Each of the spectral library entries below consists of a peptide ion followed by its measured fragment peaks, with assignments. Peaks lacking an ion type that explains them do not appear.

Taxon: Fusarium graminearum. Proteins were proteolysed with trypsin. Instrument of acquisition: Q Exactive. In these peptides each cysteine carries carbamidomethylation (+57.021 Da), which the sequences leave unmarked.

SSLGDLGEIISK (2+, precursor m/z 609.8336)
86.0973 / 100 [immonium L/I] | 102.0558 / 7 [immonium E] | 129.1027 / 7 [y1-H2O] | 130.0869 / 3 [y1-NH3] | 143.1185 / 2 [internal LG-CO]
147.0769 / 15 [a2] | 147.1132 / 7 [y1] | 157.0614 / 5 [b2-H2O] | 171.1133 / 7 [internal LG] | 173.1291 / 10 [internal SL-CO]
175.0720 / 17 [b2] | 187.0716 / 2 [internal GE] | 201.1240 / 7 [internal SL] | 216.1347 / 3 [y2-H2O] | 234.1455 / 22 [y2]
243.1338 / 3 [internal EI] | 258.1464 / 2 [internal SLG] | 270.1456 / 18 [b3-H2O] | 286.1405 / 18 [internal LGD] | 288.1568 / 2 [b3]
300.1563 / 14 [internal LGE] | 327.1675 / 3 [b4-H2O] | 345.1786 / 3 [b4] | 347.2299 / 16 [y3] | 371.2307 / 4 [y7-H2O++]
373.1718 / 2 [internal SLGD] | 399.2257 / 2 [internal LGDL] | 413.2406 / 7 [internal LGEI] | 415.1824 / 4 [internal DLGE] | 442.1937 / 3 [b5-H2O]
460.2047 / 3 [b5] | 460.3142 / 9 [y4] | 589.3600 / 4 [y5] | 646.3792 / 32 [y6] | 759.4649 / 20 [y7]
874.4914 / 13 [y8] | 913.5080 / 3 [y9-H2O] | 931.5124 / 55 [y9] | 1044.5964 / 8 [y10]
Certainty: secure

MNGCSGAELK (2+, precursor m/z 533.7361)
84.0814 / 11 [immonium K-NH3] | 86.0972 / 17 [immonium L/I] | 87.0562 / 3 [immonium N] | 101.0713 / 3 [internal GA-CO] | 102.0558 / 5 [immonium E]
104.0535 / 100 [immonium M] | 129.0665 / 4 [internal GA] | 129.1029 / 14 [y1-H2O] | 130.0869 / 10 [y1-NH3] | 133.0438 / 3 [immonium C(cam)]
147.1129 / 19 [y1] | 172.0718 / 9 [internal NG] | 201.0872 / 4 [internal AE] | 218.0963 / 4 [a2] | 229.0651 / 14 [b2-NH3]
246.0918 / 14 [b2] | 258.1096 / 5 [internal GAE] | 260.1974 / 18 [y2] | 303.1132 / 17 [b3] | 345.1403 / 6 [internal SGAE]
371.2288 / 5 [y3-H2O] | 389.2393 / 6 [y3] | 517.3033 / 15 [y5] | 604.3311 / 35 [y6] | 764.3702 / 10 [y7]
821.3824 / 36 [y8] | 918.4053 / 13 [y9-NH3] | 935.4297 / 21 [y9]
Certainty: secure

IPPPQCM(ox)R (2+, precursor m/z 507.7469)
84.0453 / 8 [immonium Q-NH3] | 86.0973 / 84 [immonium L/I] | 101.0717 / 7 [immonium Q] | 167.1195 / 5 [internal PP-CO] | 175.1194 / 12 [y1]
183.1499 / 58 [a2] | 195.1133 / 10 [internal PP] | 211.1447 / 41 [b2] | 226.1185 / 15 [internal PQ] | 322.1532 / 12 [y2]
354.1533 / 33 [y5++] | 370.6807 / 51 [y6-CH4SO++] | 402.6794 / 95 [y6++] | 419.2071 / 55 [y7-CH4SO++] | 451.2054 / 79 [y7++]
482.1863 / 4 [y3] | 643.2980 / 27 [y5-CH4SO] | 707.2978 / 30 [y5] | 740.3533 / 100 [y6-CH4SO] | 804.3525 / 87 [y6]
Certainty: secure

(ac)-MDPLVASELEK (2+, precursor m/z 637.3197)
88.0402 / 5 [immonium D] | 102.0558 / 8 [immonium E] | 104.0535 / 18 [immonium M] | 129.1028 / 20 [y1-H2O] | 130.0869 / 12 [y1-NH3]
143.1184 / 26 [internal VA-CO] | 146.0639 / 33 [a1] | 147.1134 / 20 [y1] | 171.1131 / 11 [internal VA] | 174.0589 / 41 [b1]
183.1498 / 68 [internal PL-CO] | 185.0926 / 17 [internal DP-CO] | 185.1650 / 7 [internal LV-CO] | 211.1449 / 50 [internal PL] | 213.0875 / 13 [internal DP]
213.1605 / 7 [internal LV] | 243.1339 / 7 [internal EL] | 258.1460 / 15 [y2-H2O] | 270.1090 / 6 [internal ASE-H2O] | 276.1563 / 18 [y2]
288.1193 / 9 [internal ASE] | 289.0864 / 11 [b2] | 310.2131 / 15 [internal PLV] | 326.1719 / 26 [internal DPL] | 330.1635 / 7 [y6-NH3++]
381.2505 / 7 [internal PLVA] | 386.1392 / 44 [b3] | 389.2402 / 17 [y3] | 401.2044 / 7 [internal ASEL] | 425.2408 / 6 [internal DPLV]
471.2275 / 5 [a4] | 493.2840 / 21 [y9++] | 499.2239 / 10 [b4] | 500.2724 / 7 [y4-H2O] | 518.2835 / 8 [y4]
597.3237 / 5 [internal PLVASE] | 605.3165 / 34 [y5] | 676.3535 / 98 [y6] | 775.4224 / 100 [y7] | 888.5059 / 35 [y8]
985.5602 / 25 [y9] | 1100.5826 / 6 [y10]
Certainty: secure

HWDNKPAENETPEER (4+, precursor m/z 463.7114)
141.1027 / 5 [internal PA-CO] | 158.0930 / 4 [y1-NH3] | 159.0918 / 4 [immonium W] | 169.0976 / 8 [internal PA] | 175.1195 / 17 [y1]
199.1086 / 5 [internal TP] | 226.0839 / 3 [internal EN-H2O] | 227.1034 / 6 [internal PE] | 244.0929 / 2 [internal EN] | 265.6328 / 26 [y4++]
287.1357 / 3 [y2-NH3] | 296.1515 / 13 [a2] | 298.1402 / 7 [internal PAE] | 304.1622 / 33 [y2] | 324.1459 / 20 [b2]
332.6468 / 7 [b5-NH3++] | 356.1453 / 2 [internal PEE] | 412.1844 / 5 [internal PAEN] | 415.1948 / 5 [y3-H2O] | 421.1635 / 6 [b3-H2O]
425.2042 / 2 [b7++] | 433.2054 / 20 [y3] | 439.1741 / 7 [b3] | 489.7273 / 4 [b8++] | 513.2324 / 8 [y4-NH3]
529.2284 / 3 [y9-NH3++] | 530.2588 / 100 [y4] | 538.2358 / 10 [b9-NH3++] | 541.2230 / 4 [internal PAENE] | 546.7496 / 7 [b9++]
553.2171 / 11 [b4] | 602.7570 / 5 [b10-NH3++] | 611.2700 / 5 [b10++] | 631.3071 / 4 [y5] | 664.2877 / 2 [b5-NH3]
681.3102 / 5 [b5]
Certainty: secure

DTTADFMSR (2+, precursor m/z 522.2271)
74.0609 / 49 [immonium T] | 88.0402 / 14 [a1] | 120.0814 / 31 [immonium F] | 145.0976 / 34 [internal TA-CO] | 155.0816 / 8 [internal TA-H2O]
158.0930 / 7 [y1-NH3] | 173.0926 / 18 [internal TA] | 175.1198 / 36 [y1] | 189.0874 / 68 [a2] | 199.0717 / 40 [b2-H2O]
217.0820 / 22 [b2] | 245.1252 / 13 [y2-NH3] | 262.1509 / 13 [y2] | 263.1035 / 6 [internal DF] | 288.1202 / 9 [internal TAD]
300.1194 / 40 [b3-H2O] | 334.1396 / 7 [internal ADF] | 376.1679 / 7 [y3-NH3] | 393.1914 / 25 [y3] | 405.1867 / 7 [y7-H2O++]
540.2620 / 100 [y4] | 655.2887 / 95 [y5] | 726.3257 / 84 [y6] | 809.3551 / 7 [y7-H2O] | 827.3738 / 72 [y7]
Certainty: secure